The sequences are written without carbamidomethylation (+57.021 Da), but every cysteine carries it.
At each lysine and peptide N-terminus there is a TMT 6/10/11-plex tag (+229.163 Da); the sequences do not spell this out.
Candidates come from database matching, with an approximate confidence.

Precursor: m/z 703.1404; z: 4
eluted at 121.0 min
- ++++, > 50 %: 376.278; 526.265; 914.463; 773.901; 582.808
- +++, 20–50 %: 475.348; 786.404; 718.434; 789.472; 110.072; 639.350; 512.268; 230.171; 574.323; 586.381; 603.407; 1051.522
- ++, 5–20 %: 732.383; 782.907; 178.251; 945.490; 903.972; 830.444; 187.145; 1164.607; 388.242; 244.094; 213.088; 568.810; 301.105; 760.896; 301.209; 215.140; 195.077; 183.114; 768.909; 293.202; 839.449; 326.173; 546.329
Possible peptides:
1. ASWPDQHILEGTLETIADQVK, confident, 99%
PTMs: only the fixed ones
Monoisotopic mass: 2808.5064 Da
Share of listed intensity explained: 90%
Protein match: Precorrin-4 C11-methyltransferase (Dhaf_1298, B8G236)
Location: 201-221
Organism: Desulfitobacterium hafniense
Observed mass: 2808.532 Da
Residues the ladder does not order: P4-D5, E10-G11, T15-I16
Ion assignments: 376.278 y1 | 526.265 b7^2 | 914.463 b6 | 773.901 b12-H2O^2 | 582.808 b8^2 | 475.348 y2 | 786.404 b5 | 718.434 y4 | 789.472 y5 | 110.072 immonium H | 639.350 b9^2 | 230.171 cleaved tag | 574.323 b3 | 586.381 y3-NH3 | 603.407 y3 | 1051.522 b7 | 732.383 b11^2 | 782.907 b12^2 | 945.490 b15-H2O^2 | 903.972 b14^2 | 830.444 b13-H2O^2 | 187.145 int(TL-CO) | 1164.607 b8 | 388.242 b2 | 244.094 int(DQ) | 213.088 int(PD) | 301.209 b1 | 215.140 int(TL) | 839.449 b13^2 | 546.329 a3

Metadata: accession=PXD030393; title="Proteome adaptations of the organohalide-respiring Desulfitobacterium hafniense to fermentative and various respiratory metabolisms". Species: Desulfitobacterium hafniense DCB-2. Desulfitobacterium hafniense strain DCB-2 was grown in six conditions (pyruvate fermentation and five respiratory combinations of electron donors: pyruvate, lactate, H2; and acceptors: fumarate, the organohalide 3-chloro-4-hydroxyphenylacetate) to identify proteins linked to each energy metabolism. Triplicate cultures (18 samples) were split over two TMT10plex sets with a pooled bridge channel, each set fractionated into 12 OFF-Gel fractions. Conditions of this sample: strain: DCB-2; material: cells; extract: OFF-Gel peptide fraction; fraction: 01. The digest was prepared with trypsin. Acquired on Orbitrap Fusion Lumos with HCD.